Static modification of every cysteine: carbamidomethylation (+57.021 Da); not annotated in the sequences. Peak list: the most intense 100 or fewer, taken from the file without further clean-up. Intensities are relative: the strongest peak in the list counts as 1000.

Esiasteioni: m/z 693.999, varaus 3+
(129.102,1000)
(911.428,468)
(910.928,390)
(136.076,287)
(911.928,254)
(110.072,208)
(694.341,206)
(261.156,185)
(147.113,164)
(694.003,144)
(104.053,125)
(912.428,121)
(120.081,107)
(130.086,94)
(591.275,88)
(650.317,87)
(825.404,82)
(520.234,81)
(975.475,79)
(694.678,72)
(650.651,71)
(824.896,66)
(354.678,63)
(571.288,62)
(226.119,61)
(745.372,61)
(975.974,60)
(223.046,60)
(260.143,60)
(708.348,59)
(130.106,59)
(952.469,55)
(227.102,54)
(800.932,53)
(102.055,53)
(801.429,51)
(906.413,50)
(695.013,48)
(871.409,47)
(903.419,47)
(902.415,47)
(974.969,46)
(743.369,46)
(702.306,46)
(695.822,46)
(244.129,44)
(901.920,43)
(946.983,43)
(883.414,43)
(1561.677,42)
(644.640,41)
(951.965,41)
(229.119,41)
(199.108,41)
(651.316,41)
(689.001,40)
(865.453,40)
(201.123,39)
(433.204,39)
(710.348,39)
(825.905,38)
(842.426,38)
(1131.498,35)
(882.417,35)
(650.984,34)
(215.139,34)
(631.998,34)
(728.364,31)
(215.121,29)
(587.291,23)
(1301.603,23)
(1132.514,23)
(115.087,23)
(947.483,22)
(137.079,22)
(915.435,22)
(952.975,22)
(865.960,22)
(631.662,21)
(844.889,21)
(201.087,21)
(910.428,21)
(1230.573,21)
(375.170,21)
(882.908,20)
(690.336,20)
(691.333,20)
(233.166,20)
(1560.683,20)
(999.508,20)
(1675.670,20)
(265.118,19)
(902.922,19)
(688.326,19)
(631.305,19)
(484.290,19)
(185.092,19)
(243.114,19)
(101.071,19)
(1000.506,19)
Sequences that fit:
1) MKGDYFRYLSEVASGDNK: 99%
Calculated mass: 2078.9731 Da
Matched intensity: 72%
Bonds covered: 13 of 17
Protein: 14-3-3 protein beta/alpha (YWHAB, P31946)
Precursor neutral mass: 2078.975 Da
Explained peaks: 102.055 [imm. E], 104.053 [imm. M], 120.081 [imm. F], 129.102 [y1-H2O+], 130.086 [y1-NH3+], 130.106 [y1-H2O+ isotope], 136.076 [imm. Y], 137.079 [imm. Y isotope], 147.113 [y1+], 243.114 [b2-NH3+], 244.129 [y2-NH3+], 260.143 [b2+], 261.156 [y2+], 433.204 [y4+], 520.234 [y5+], 591.275 [y6+], 631.305 [b10++], 650.317 [y17+++], 650.651 [y17+++ isotope], 650.984 [y17+++ 2nd isotope], 651.316 [y17+++ 3rd isotope], 688.326 [p-NH3+++], 690.336 [y7+], 694.003 [p+++], 694.341 [p+++ isotope], 694.678 [p+++ 2nd isotope], 695.013 [p+++ 3rd isotope], 695.822 [b11++], 743.369 [y13++], 745.372 [b12++], 824.896 [y14++], 825.404 [y14++ isotope], 825.905 [y14++ 2nd isotope], 882.417 [y15++], 901.920 [b16-NH3++], 902.415 [b16-NH3++ isotope], 902.922 [b16-NH3++ 2nd isotope], 906.413 [y9+], 910.428 [b16++], 910.928 [y16++], 911.428 [y16++ isotope], 911.928 [y16++ 2nd isotope], 912.428 [y16++ 3rd isotope], 974.969 [y17++], 975.475 [y17++ isotope], 975.974 [y17++ 2nd isotope]
Probable second peptide in the scan: KMDPVHYPSLADKYESALEDLHSK, charge 4, m/z 694.09; its peaks: 375.170 [b3+], 484.290 [y4+], 571.288 [b5+], 708.348 [b6+], 871.409 [b7+], 999.508 [y9+]

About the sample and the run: The sample analysed here came from Homo sapiens. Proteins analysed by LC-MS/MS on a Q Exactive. Sample conditions: method: Q Exactive, LC-MS/MS. Digestion enzyme: trypsin. MS2 fragmentation method: HCD.